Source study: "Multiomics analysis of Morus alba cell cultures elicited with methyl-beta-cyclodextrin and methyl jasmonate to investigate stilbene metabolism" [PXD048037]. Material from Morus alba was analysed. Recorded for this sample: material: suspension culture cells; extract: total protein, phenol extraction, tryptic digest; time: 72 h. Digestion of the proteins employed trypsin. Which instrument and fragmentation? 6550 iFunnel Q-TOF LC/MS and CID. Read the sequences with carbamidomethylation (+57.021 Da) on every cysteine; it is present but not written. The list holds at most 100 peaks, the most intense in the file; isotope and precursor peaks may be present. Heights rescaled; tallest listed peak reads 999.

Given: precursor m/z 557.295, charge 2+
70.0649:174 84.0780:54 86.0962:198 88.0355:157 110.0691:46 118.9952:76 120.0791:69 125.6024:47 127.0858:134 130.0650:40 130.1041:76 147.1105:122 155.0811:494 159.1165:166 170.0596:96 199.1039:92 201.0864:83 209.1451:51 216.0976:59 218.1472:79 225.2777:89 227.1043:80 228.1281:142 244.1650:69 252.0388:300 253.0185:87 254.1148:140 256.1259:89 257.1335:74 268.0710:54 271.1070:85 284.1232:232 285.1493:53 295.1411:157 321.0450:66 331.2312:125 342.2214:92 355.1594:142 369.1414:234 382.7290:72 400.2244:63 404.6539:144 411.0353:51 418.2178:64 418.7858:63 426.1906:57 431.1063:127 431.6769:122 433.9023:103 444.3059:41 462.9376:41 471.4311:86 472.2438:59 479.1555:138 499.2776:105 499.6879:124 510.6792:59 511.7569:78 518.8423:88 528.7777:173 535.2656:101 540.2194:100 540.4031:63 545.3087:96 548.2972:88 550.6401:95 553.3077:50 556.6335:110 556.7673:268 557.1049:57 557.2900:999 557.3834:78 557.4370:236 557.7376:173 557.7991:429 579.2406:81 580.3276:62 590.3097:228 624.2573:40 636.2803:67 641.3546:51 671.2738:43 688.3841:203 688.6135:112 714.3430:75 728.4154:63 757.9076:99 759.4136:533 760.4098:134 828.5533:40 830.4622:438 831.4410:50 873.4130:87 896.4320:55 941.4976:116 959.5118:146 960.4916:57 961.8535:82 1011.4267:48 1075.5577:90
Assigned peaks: y1+ 147.1105; y2+ 218.1472; y3+ 331.2312; y6+ 688.3841; y7+ 759.4136; y8+ 830.4622; y9+ 959.5118; y10++ 528.7777; b2+ 155.0811; b3+ 284.1232; b4+ 355.1594; b5+ 426.1906; b9+ 896.4320; y9-H2O+ 941.4976; a2+ 127.0858; a3+ 256.1259; precursor-H2O++ 548.2972; precursor++ 557.2900; Imm-P 70.0649; Imm-L/I 86.0962
Possible peptides:
#1 GPEAADELLAK - 99%
PTMs: none | Elemental formula: C48H80N12O18 | Calculated monoisotopic mass: 1112.5714 Da | Bonds covered: 8 of 10 | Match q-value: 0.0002 | From protein: Glucose-6-phosphate 1-dehydrogenase (L484_017660, W9S8G8) | Location: 491-501 | Measured neutral mass: 1112.575 Da | Stretches of unproven order: D6-L8